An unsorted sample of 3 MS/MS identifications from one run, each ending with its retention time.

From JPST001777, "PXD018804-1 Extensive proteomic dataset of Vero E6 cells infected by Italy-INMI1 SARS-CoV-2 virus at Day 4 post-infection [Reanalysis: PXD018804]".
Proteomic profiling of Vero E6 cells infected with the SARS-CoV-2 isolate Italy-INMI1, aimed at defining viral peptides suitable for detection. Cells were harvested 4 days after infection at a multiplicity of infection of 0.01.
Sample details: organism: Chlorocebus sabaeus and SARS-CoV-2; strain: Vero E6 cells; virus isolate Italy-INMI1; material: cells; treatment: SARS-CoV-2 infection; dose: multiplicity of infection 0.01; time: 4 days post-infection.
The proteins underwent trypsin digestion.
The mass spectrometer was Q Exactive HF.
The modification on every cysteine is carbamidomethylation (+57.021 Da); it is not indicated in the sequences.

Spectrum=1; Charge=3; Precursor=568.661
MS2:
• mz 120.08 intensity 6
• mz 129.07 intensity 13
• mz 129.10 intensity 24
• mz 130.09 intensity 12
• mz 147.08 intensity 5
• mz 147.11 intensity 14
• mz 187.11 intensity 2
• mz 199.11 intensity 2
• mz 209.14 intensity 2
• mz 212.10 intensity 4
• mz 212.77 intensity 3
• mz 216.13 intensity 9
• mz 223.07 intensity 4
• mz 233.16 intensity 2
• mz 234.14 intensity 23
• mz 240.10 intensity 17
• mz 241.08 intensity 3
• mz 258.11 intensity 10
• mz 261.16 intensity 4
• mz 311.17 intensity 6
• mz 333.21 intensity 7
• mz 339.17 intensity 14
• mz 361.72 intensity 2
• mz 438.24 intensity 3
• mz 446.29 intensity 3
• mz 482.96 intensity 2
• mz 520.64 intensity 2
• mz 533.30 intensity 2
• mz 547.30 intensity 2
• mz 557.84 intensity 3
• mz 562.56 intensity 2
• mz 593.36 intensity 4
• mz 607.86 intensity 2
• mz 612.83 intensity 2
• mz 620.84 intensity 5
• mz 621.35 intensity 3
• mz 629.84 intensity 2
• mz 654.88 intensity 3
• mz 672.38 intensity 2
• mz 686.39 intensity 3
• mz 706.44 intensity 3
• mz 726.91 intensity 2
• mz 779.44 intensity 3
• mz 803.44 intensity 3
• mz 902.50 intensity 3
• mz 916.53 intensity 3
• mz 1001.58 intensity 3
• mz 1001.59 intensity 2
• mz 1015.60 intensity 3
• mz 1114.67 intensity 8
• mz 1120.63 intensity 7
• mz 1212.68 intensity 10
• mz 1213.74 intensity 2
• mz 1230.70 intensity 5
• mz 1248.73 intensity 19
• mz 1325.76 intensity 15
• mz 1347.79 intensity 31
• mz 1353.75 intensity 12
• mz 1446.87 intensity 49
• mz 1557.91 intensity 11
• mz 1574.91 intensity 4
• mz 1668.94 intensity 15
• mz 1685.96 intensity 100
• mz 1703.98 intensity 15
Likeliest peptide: EQVVKREELFIVSK, 0.99
Peak annotations: 120.08 is Imm-F, 129.10 is y1-H2O, 130.09 is y1-NH3, 147.11 is y1, 187.11 is internal-VS, 216.13 is y2-H2O, 233.16 is internal-LF-CO, 234.14 is y2, 240.10 is b2-H2O, 241.08 is b2-NH3, 258.11 is b2, 261.16 is internal-LF, 333.21 is y3, 339.17 is b3-H2O, 361.72 is b6-H2O++, 438.24 is b4-H2O, 446.29 is y4, 482.96 is y12+++, 547.30 is b9-H2O++, 593.36 is y5, 620.84 is b10-H2O++, 629.84 is b10++, 686.39 is b11++, 706.44 is y6, 726.91 is b12-H2O++, 779.44 is b13++, 1120.63 is y9, 1230.70 is y10-H2O, 1248.73 is y10, 1347.79 is y11, 1353.75 is b11-H2O, 1446.87 is y12, 1557.91 is y13-NH3, 1574.91 is y13, 1703.98 is p
RT: 39.5 min

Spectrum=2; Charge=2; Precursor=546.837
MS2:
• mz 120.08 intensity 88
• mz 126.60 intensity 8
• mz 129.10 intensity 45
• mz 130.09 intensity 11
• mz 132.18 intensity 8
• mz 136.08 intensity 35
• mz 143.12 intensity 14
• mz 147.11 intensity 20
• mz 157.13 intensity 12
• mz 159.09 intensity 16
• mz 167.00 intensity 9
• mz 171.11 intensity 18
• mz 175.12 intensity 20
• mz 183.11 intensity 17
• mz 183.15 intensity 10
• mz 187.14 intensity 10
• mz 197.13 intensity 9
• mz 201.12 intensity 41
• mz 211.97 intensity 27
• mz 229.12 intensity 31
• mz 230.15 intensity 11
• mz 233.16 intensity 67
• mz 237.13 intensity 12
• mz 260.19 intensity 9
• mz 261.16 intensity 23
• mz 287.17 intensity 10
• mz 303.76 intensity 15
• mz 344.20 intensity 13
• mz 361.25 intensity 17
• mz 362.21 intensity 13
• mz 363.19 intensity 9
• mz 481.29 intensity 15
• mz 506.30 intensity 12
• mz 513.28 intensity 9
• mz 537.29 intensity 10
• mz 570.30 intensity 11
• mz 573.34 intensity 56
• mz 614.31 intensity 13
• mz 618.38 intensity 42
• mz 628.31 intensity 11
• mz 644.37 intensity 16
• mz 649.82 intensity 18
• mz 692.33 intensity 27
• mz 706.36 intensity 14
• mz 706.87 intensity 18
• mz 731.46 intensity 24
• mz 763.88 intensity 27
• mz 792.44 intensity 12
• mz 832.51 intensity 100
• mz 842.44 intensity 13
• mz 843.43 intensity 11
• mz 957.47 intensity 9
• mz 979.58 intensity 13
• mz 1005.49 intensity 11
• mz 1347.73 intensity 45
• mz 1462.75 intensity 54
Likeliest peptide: IFTIGTVTLK, 0.99
Peak annotations: 120.08 is Imm-F, 129.10 is y1-H2O, 130.09 is y1-NH3, 147.11 is y1, 233.16 is a2, 260.19 is y2, 261.16 is b2, 344.20 is b3-H2O, 361.25 is y3, 362.21 is b3, 481.29 is y9-H2O++, 618.38 is y6, 731.46 is y7, 832.51 is y8, 979.58 is y9
RT: 71.1 min

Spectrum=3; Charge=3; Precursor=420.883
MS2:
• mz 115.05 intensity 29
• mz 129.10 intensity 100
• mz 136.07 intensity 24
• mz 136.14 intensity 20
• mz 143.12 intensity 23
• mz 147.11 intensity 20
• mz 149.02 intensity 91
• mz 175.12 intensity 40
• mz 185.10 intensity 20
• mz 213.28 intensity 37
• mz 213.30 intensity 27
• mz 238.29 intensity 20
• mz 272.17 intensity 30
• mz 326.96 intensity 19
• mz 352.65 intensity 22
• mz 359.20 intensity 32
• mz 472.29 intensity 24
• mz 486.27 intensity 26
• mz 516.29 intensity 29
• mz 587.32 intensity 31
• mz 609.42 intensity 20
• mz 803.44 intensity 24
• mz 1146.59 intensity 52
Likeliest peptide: GGDGKMKDLSPR, 0.99
Peak annotations: 115.05 is b2, 175.12 is y1, 272.17 is y2, 359.20 is y3, 472.29 is y4, 516.29 is y9++, 587.32 is y5, 1146.59 is y10
RT: 13.2 min